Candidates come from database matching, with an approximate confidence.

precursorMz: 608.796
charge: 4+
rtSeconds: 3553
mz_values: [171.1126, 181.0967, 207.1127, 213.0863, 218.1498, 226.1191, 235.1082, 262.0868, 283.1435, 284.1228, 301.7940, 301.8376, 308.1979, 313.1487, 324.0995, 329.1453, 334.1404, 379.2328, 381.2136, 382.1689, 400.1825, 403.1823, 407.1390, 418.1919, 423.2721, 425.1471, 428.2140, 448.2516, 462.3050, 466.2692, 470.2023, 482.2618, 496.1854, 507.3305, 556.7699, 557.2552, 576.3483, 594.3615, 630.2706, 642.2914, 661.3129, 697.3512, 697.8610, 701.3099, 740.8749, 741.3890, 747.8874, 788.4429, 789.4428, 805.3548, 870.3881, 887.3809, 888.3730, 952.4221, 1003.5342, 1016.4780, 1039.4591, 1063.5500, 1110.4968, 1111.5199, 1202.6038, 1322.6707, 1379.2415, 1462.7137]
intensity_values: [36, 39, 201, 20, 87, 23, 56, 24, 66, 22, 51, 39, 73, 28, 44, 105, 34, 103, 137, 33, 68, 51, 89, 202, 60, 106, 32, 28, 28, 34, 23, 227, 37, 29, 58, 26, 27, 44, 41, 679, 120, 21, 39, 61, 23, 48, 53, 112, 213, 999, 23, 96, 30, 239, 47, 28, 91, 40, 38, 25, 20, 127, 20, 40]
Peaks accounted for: y(2) +AK = 218.15; y(3) +Y = 381.21; y(4) +T = 482.26; y(5) +C[Carbamidomethyl] = 642.29; y(6) +Y = 805.35; y(6)^2 = 403.18; y(7) +F = 952.42; y(8) +S = 1039.46; y(9) +A = 1110.50; b(4) = 418.19; b(6) +PD = 630.27; b(7) +A = 701.31; b(8) +W = 887.38; b(10)^2 +KP = 556.77; b(12) +PL = 1322.67; b(13)^2 +A = 697.35; b(14)^2 +S = 740.87; b(3)-H2O = 313.15; b(4)-H2O = 400.18; b(14)-H2O = 1462.71; internal SF-CO = 207.11; internal PD = 213.09; internal SF = 235.11; internal C[Carbamidomethyl]T = 262.09; internal PDA = 284.12; internal PPL = 308.20; internal YC[Carbamidomethyl] = 324.10; internal PPLA = 379.23; internal YC[Carbamidomethyl]T-H2O = 407.14; internal YC[Carbamidomethyl]T = 425.15; internal DKSP = 428.21; internal PPLAS = 466.27; internal PDAW = 470.20; internal C[Carbamidomethyl]TYA = 496.19
Possible sequences:
1. SDKSPDAWKPPLASFYC[Carbamidomethyl]TYAK [near certain, 99%]
Formula: C112H162N26O33S | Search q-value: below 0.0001 | Measured neutral mass: 2431.155 Da | Order not fixed by the main ion series: S1-S4, P5-D6, K9-P10, P11-L12, A20-K21

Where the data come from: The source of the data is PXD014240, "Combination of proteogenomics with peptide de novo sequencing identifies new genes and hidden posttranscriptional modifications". Material from Sordaria macrospora was analysed. Experimental condition: strain: R19027 (wild type); genotype: wild type; genome: PRJNA391581; material: mycelium; time: 7 days; medium: BMM liquid medium; method: trypsin digestion, pH 8. Protein cleavage by trypsin.